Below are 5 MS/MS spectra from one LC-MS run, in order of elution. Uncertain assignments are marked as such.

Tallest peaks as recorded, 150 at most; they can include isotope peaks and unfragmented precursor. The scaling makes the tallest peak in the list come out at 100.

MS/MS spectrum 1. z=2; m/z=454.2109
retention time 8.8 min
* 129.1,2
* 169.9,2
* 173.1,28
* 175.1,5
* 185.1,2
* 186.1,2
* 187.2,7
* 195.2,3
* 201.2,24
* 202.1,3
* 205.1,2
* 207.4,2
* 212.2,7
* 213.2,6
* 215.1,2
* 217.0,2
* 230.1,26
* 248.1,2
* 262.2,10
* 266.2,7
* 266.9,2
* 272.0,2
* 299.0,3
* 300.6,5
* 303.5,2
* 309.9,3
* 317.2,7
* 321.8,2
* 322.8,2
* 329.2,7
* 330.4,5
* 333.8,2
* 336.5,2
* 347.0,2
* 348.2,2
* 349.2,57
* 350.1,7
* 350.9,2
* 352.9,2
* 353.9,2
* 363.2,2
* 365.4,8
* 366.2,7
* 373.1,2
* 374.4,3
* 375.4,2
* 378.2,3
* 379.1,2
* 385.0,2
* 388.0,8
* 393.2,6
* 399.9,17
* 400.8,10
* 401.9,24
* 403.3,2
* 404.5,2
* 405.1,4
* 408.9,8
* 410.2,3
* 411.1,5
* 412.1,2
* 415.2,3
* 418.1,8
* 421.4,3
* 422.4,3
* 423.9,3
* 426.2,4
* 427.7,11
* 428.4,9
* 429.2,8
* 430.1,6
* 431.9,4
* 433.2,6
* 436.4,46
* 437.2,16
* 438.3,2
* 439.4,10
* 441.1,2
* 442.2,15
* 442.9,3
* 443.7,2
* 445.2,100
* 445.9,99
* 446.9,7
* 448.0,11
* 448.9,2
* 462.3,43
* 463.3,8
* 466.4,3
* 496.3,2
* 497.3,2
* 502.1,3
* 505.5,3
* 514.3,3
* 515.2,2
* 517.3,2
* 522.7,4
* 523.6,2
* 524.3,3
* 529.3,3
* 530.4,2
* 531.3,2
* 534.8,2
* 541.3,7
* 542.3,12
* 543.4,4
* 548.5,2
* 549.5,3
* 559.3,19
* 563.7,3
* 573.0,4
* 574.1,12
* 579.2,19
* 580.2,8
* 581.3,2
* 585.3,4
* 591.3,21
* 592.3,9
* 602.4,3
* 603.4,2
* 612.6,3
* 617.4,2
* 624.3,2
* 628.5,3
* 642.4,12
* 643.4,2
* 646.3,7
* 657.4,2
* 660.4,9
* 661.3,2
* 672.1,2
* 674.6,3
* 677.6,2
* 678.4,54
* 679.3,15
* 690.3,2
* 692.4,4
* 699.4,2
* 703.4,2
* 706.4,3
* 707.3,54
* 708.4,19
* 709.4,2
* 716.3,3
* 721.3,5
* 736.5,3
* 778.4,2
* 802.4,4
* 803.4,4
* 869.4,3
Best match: NN(+0.98)SEISSR
Confidence: 0.70
Other contenders: N(+0.98)NSEISSR, 0.30
The site of the modification is ambiguous.
Labelled peaks, assuming the first: 175.1 -> y1, 212.2 -> b2-H2O, 230.1 -> b2, 262.2 -> y2, 299.0 -> b3-H2O, 317.2 -> b3, 349.2 -> y3, 350.1 -> y3 iso1, 445.2 -> p-H2O++, 462.3 -> y4, 463.3 -> y4 iso1, 541.3 -> b5-H2O, 542.3 -> b5-NH3, 543.4 -> b5-NH3 iso1, 559.3 -> b5, 591.3 -> y5, 592.3 -> y5 iso1, 646.3 -> b6, 660.4 -> y6-H2O, 678.4 -> y6, 679.3 -> y6 iso1, 716.3 -> b7-NH3

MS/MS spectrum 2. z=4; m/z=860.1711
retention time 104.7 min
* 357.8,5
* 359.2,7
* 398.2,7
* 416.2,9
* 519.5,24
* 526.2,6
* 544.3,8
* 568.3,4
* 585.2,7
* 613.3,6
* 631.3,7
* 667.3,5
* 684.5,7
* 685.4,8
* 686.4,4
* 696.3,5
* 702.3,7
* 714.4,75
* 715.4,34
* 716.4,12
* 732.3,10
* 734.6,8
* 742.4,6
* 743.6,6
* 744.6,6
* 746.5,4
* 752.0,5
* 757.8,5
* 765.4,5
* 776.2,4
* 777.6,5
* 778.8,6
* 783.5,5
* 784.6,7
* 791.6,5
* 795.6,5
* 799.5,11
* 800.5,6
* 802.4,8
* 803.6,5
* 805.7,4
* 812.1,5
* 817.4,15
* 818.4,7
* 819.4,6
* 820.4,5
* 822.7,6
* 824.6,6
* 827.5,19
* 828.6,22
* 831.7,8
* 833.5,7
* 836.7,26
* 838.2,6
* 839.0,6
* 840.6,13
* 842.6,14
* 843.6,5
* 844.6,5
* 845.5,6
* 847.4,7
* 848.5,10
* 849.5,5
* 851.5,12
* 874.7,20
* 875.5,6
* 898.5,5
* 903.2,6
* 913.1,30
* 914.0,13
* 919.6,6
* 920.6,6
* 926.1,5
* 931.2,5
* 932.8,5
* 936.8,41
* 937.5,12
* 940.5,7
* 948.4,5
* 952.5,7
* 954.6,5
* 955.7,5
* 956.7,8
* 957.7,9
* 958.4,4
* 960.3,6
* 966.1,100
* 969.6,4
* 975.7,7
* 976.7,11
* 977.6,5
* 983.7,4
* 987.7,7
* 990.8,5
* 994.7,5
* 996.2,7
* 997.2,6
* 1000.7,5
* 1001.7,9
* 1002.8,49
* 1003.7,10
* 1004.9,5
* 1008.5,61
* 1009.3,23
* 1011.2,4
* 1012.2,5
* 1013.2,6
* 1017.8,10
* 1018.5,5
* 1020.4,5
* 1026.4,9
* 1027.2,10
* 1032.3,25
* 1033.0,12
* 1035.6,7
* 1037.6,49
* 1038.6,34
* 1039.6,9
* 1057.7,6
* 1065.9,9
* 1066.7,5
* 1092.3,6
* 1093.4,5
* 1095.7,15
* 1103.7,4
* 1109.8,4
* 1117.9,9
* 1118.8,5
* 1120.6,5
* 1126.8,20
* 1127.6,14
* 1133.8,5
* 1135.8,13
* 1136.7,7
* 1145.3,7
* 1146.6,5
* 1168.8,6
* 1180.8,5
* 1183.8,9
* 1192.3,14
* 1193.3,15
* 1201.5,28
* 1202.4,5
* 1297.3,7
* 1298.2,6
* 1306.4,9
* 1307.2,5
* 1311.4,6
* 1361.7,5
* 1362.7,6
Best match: GGETAQSADPQWEQLNNKN(+0.98)LSMPLLPADFHK
Confidence: 0.30
Other contenders: GGETAQSADPQ(+0.98)WEQLNNKNLSMPLLPADFHK, 0.25; GGETAQSADPQWEQ(+0.98)LNNKNLSMPLLPADFHK, 0.15; GGETAQSADPQWEQLNN(+0.98)KNLSMPLLPADFHK, 0.10
The site of the modification is ambiguous.
Source protein: Heparin cofactor 2 (SERPIND1, P05546) | Protein positions: 31-61 | Protein's organism: Homo sapiens
Labelled peaks, assuming the first: 398.2 -> b5-H2O, 416.2 -> b5, 519.5 -> y9++, 526.2 -> b6-H2O, 544.3 -> b6, 613.3 -> b7-H2O, 631.3 -> b7, 702.3 -> b8, 714.4 -> y6, 715.4 -> y6 iso1, 817.4 -> b9, 818.4 -> b9 iso1, 827.5 -> y7, 874.7 -> y22+++, 913.1 -> y23+++, 936.8 -> y24+++, 940.5 -> y8, 1008.5 -> y26+++, 1032.3 -> y18-H2O++ or y27+++, 1037.6 -> y9, 1038.6 -> y9 iso1, 1065.9 -> y28+++, 1135.8 -> b21++, 1201.5 -> b22++, 1306.4 -> b24++

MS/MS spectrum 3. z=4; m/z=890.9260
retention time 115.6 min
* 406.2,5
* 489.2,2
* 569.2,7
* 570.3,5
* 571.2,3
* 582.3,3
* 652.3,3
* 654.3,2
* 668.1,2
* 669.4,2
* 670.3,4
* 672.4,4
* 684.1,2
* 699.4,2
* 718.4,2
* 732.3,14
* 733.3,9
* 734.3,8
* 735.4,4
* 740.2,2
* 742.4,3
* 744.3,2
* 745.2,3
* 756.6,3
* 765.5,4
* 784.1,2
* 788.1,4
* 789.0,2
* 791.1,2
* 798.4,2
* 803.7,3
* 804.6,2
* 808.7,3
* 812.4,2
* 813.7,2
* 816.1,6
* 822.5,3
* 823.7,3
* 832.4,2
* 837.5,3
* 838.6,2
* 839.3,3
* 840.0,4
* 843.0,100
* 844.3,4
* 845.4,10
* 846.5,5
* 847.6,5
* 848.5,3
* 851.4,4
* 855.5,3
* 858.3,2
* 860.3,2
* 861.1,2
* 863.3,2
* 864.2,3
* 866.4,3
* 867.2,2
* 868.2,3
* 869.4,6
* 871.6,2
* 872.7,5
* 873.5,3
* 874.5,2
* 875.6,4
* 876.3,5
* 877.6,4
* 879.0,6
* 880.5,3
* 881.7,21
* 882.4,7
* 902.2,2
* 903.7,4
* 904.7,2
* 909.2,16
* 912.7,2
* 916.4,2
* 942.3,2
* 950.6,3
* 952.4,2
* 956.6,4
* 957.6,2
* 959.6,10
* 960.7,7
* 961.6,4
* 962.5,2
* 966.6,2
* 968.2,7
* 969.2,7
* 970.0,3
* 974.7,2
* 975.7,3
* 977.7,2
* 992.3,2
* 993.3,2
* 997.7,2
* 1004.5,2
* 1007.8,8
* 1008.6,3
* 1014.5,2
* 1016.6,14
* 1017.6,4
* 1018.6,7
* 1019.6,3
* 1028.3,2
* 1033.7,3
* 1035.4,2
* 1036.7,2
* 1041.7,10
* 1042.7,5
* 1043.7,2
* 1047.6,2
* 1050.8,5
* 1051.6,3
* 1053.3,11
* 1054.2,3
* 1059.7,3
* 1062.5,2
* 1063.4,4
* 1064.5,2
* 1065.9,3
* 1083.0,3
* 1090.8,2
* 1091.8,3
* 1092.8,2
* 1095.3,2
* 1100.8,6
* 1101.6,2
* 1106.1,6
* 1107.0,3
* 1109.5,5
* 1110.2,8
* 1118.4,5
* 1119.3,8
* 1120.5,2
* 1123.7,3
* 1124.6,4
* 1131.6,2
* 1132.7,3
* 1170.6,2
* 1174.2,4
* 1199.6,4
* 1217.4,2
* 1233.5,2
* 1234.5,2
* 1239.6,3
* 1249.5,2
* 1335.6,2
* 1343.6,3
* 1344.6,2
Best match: FAHSILTVSEEEWNTGETYTC(+57.02)VVAHEALPNR
Confidence: 0.90
Theoretical neutral mass: 3559.6678 Da | Source protein: Immunoglobulin heavy constant mu (IGHM, P01871) | Protein positions: 393-423 | Protein's organism: Homo sapiens
Labelled peaks: 699.4 -> y6, 909.2 -> y16++, 959.6 -> y17++, 1016.6 -> y18++ or b18++, 1053.3 -> b28-H2O+++, 1343.6 -> b12, 1344.6 -> b12 iso1

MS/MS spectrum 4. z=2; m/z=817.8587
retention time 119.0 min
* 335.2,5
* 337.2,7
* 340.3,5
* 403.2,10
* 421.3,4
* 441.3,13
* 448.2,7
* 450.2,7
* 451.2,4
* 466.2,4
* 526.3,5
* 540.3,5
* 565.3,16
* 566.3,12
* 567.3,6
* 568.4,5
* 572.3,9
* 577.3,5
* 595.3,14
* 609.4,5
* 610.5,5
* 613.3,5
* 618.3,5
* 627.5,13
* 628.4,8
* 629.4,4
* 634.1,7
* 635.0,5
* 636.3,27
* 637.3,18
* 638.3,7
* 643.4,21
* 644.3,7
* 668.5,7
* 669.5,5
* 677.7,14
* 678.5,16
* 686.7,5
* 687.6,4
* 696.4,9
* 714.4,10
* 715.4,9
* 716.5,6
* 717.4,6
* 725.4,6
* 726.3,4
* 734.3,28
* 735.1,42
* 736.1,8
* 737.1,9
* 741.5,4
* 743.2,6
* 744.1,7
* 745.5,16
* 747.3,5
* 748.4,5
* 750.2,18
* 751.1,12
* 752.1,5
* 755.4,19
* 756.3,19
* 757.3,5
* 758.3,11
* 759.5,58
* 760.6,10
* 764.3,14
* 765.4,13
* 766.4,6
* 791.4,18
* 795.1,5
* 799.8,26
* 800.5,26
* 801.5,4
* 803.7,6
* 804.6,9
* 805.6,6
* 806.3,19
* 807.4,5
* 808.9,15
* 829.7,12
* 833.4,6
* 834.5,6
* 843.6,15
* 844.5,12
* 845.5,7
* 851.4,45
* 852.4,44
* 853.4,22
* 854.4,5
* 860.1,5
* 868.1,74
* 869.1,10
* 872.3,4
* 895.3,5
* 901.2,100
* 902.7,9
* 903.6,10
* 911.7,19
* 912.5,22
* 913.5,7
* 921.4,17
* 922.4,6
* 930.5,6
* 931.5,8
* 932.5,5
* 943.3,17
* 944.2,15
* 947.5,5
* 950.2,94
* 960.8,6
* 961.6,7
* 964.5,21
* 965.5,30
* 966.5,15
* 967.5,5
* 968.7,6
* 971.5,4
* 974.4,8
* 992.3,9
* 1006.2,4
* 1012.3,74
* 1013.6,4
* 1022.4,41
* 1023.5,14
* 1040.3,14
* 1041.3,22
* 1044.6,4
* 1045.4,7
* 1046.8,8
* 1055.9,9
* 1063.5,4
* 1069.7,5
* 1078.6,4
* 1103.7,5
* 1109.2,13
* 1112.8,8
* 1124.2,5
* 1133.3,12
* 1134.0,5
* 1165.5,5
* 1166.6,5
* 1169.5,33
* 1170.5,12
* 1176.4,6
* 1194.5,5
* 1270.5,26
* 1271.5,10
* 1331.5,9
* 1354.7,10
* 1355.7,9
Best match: GSGYTFTDYAMHWV
Confidence: 0.99
Theoretical neutral mass: 1633.6871 Da
Labelled peaks: 337.2 -> a4, 441.3 -> y3, 448.2 -> b5-H2O, 466.2 -> b5, 572.3 -> y4, 595.3 -> b6-H2O, 613.3 -> b6, 643.4 -> y5, 644.3 -> y5 iso1, 696.4 -> b7-H2O, 714.4 -> b7, 759.5 -> b13++, 806.3 -> y6, 807.4 -> y6 iso1, 808.9 -> p-H2O++, 921.4 -> y7, 922.4 -> y7 iso1, 964.5 -> a9, 974.4 -> b9-H2O, 992.3 -> b9, 1022.4 -> y8, 1023.5 -> y8 iso1, 1045.4 -> b10-H2O, 1063.5 -> b10, 1169.5 -> y9, 1170.5 -> y9 iso1, 1176.4 -> b11-H2O, 1194.5 -> b11, 1270.5 -> y10, 1271.5 -> y10 iso1, 1331.5 -> b12

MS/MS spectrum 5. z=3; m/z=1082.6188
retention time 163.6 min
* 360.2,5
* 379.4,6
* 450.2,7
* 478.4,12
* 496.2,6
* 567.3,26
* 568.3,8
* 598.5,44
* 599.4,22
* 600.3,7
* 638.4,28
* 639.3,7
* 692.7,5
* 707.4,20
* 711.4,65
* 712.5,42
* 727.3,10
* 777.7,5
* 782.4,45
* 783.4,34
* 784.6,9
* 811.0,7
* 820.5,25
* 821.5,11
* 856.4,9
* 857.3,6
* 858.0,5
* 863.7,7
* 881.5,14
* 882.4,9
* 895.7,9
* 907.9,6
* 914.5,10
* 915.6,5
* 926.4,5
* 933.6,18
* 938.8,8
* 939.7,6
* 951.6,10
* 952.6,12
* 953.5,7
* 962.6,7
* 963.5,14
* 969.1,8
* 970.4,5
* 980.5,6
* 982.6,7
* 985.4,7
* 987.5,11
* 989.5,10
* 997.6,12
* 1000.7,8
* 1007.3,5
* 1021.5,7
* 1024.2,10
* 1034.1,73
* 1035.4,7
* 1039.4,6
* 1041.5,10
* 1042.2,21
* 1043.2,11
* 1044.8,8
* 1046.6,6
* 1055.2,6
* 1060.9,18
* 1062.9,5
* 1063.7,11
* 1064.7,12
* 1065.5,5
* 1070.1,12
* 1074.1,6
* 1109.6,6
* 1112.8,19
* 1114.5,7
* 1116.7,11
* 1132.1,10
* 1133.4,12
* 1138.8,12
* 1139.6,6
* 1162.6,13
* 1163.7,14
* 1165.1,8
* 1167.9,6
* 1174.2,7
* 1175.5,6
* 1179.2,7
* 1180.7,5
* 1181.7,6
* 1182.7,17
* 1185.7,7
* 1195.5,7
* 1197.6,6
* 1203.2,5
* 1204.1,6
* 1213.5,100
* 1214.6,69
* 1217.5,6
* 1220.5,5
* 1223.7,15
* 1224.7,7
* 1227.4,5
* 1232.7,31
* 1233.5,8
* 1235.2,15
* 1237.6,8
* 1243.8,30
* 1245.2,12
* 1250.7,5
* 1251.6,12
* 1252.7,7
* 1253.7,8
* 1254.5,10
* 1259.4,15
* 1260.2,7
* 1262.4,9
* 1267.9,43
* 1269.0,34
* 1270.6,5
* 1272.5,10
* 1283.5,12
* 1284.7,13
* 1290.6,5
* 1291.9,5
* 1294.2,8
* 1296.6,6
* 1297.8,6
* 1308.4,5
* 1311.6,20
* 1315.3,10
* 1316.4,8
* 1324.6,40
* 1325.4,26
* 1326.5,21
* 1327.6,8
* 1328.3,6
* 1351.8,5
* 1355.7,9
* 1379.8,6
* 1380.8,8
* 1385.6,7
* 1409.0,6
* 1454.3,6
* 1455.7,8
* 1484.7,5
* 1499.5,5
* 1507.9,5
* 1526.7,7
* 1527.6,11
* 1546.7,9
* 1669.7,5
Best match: LLVTVAGQ(+0.98)VVSLAQGQQVTVDGEAVALPVAVGR
Confidence: 0.75
Labelled peaks: 598.5 -> y6, 599.4 -> y6 iso1, 711.4 -> y7, 782.4 -> y8, 881.5 -> y9, 933.6 -> y19++, 952.6 -> y10, 953.5 -> y10 iso1, 963.5 -> b10-H2O, 1063.7 -> y11-H2O, 1064.7 -> y11-NH3, 1065.5 -> y11-NH3 iso1, 1133.4 -> y23++, 1138.8 -> y12 or b23-H2O++, 1163.7 -> b12-H2O, 1181.7 -> b12, 1182.7 -> y24++, 1253.7 -> y13, 1259.4 -> b26-H2O++, 1267.9 -> b26++, 1324.6 -> b27++, 1380.8 -> b14, 1527.6 -> b32-H2O++

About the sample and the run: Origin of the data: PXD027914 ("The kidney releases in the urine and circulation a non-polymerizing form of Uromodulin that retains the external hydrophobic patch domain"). Organism: Homo sapiens. Cleaved with trypsin. Fragmentation | CID. Fragment masses are of low resolution, good to about 0.5 m/z.